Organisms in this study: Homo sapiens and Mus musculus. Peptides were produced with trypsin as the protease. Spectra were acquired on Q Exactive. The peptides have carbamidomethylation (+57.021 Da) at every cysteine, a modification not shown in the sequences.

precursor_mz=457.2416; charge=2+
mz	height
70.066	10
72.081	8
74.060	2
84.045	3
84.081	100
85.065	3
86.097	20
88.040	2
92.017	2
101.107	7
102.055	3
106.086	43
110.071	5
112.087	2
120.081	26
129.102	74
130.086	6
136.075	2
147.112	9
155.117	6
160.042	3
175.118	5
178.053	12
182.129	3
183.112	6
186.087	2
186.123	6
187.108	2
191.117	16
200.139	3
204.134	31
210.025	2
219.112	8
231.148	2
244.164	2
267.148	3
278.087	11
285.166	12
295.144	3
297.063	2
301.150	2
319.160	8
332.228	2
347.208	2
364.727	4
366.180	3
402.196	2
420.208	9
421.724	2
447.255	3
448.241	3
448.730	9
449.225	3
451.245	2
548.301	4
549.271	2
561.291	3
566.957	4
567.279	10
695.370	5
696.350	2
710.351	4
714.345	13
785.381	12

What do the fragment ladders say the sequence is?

Precursor neutral mass is 912.469 Da (m/z 457.2416, charge state 2+).

y ions, from the C-terminus, starting at water plus a proton (19.018):
y1 147.112: +128.094 = K
y2 204.134: +57.022 = G
y3 319.160: +115.026 = D
y4 420.208: +101.048 = T
y(n) 785.381: +365.173 = an unassigned stretch
What remains between the final y ion and the whole peptide (MH+)? 128.09 = K

Sequence with mass gaps: K[365.173 Da]TDGK.

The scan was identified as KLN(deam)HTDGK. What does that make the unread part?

365.173 = LN(deam)H (calculated 365.170)
Its calculated mass is 912.466 Da, and the precursor gives 912.469.

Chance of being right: 95%
Peak labels: 74.060 is T immonium, 84.081 is K-NH3 immonium, 86.097 is L/I immonium, 88.040 is D immonium, 101.107 is a1, 110.071 is H immonium, 129.102 is y1-H2O, 130.086 is y1-NH3, 147.112 is y1, 186.123 is y2-H2O, 187.108 is y2-NH3, 204.134 is y2, 301.150 is y3-H2O, 319.160 is y3, 402.196 is y4-H2O, 420.208 is y4, 448.730 is parent-NH3++, 710.351 is b6, 785.381 is y7